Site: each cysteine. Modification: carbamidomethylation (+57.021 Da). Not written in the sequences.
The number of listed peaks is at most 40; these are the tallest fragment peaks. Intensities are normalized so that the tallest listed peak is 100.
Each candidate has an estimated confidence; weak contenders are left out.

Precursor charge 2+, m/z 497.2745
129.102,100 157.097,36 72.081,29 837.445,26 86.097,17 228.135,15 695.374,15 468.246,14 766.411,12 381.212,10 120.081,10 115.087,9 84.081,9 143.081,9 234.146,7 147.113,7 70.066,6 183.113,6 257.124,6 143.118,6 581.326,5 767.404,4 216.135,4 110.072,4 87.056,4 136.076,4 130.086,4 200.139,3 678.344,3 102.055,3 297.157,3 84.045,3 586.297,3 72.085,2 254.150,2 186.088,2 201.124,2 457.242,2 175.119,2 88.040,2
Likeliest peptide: GVAANLSFSK (confidence 99%)
PTMs: none
Monoisotopic mass: 992.5291 Da
Matched intensity: 89%
Protein: HPt domain-containing protein (ANACAC_00846, B0MBB9)
Location: 65-74
Stretches of unproven order: G1-V2
Peak identities:
129.102,100 [a2+] 157.097,36 [b2+] 72.081,29 [immonium V] 837.445,26 [y8+] 86.097,17 [immonium L/I] 228.135,15 [b3+] 695.374,15 [y6+] 468.246,14 [y4+] 766.411,12 [y7+] 381.212,10 [y3+] 120.081,10 [immonium F] 115.087,9 [int AA-CO] 84.081,9 [immonium K-NH3] 143.081,9 [int AA] 234.146,7 [y2+] 147.113,7 [y1+] 70.066,6 [unknown] 183.113,6 [int LS-H2O] 257.124,6 [int AAN] 143.118,6 [unknown] 581.326,5 [y5+] 767.404,4 [unknown] 216.135,4 [y2-H2O+] 110.072,4 [unknown] 87.056,4 [immonium N] 136.076,4 [unknown] 130.086,4 [y1-NH3+] 200.139,3 [a3+] 678.344,3 [y6-NH3+] 102.055,3 [unknown] 297.157,3 [unknown] 84.045,3 [unknown] 586.297,3 [unknown] 72.085,2 [unknown] 254.150,2 [unknown] 186.088,2 [int AN] 201.124,2 [int LS] 457.242,2 [unknown] 175.119,2 [unknown] 88.040,2 [unknown]

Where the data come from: Species in the dataset: Anaerostipes caccae and Pseudoramibacter alactolyticus. Recorded for this sample: material: cells; time: mid-exponential phase. The sample was digested using trypsin. The mass spectrometer used was Q Exactive, with HCD as the fragmentation method.